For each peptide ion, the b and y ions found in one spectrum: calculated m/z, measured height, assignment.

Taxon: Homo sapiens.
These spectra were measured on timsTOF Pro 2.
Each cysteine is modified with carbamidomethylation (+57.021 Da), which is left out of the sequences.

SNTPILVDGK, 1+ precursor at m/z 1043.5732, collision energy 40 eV
- 531.314(10000) y5
- 741.451(6338) y7
- 725.419(5894) b7
- 842.498(5713) y8
- 626.351(5269) b6
- 840.446(3481) b8

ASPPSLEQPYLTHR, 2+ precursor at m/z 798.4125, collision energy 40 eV
- 312.178(10000) y2
- 786.426(8013) y6
- 914.484(4517) y7
- 1043.527(4302) y8
- 1243.643(3926) y10
- 526.310(3386) y4
- 1340.696(3225) y11
- 682.341(2742) b7
- 689.373(2312) y5

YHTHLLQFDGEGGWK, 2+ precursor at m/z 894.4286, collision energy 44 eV
- 765.404(10000) b6
- 301.130(8306) b2
- 652.320(8125) b5
- 1023.453(8037) y9
- 1341.622(7769) b11
- 447.235(7588) y4
- 633.299(7500) y6
- 895.394(7231) y8
- 1040.531(6519) b8
- 748.326(6250) y7
- 576.278(6162) y5
- 1249.621(5894) y11
- 893.463(5269) b7
- 1136.537(4553) y10
- 1487.728(4106) y13
- 539.236(893) b4